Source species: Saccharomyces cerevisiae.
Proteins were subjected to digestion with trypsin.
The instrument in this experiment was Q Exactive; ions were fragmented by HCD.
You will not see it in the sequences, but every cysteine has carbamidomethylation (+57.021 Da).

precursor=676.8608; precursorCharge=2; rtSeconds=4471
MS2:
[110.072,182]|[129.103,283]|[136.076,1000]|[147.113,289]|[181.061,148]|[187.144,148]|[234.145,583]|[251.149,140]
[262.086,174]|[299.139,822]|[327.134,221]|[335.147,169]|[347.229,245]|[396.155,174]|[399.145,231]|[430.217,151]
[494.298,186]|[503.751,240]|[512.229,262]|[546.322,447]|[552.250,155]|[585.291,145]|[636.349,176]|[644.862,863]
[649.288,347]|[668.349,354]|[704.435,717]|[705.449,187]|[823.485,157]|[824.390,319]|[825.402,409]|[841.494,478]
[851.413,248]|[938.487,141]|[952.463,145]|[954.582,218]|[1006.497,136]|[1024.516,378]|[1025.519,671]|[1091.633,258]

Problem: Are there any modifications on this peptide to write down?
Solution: Yes. Reportable: oxidation on M2.

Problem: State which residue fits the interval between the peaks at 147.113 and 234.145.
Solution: The two peaks differ by 87.032; this matches serine (S), residue mass 87.032.

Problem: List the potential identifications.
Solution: NM(+15.99)HLHPLFLSK
Conf.: secure

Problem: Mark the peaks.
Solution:
* 147.113 = y1
* 234.145 = y2
* 347.229 = y3
* 494.298 = y4
* 704.435 = y6
* 841.494 = y7
* 954.582 = y8
* 1091.633 = y9
* 546.322 = y9²⁺
* 262.086 = b2
* 399.145 = b3
* 512.229 = b4
* 649.288 = b5
* 430.217 = b7²⁺
* 1006.497 = b8
* 503.751 = b8²⁺
* 129.103 = y1-H2O
* 823.485 = y7-H2O
* 335.147 = b3-CH4SO
* 585.291 = b5-CH4SO
* 644.862 = p-CH4SO²⁺
* 668.349 = p-NH3²⁺
* 251.149 = internal HL
* 110.072 = immonium H

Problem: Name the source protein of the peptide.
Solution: 5'-3' exoribonuclease 1 (XRN1, P22147), residues 990 to 1000.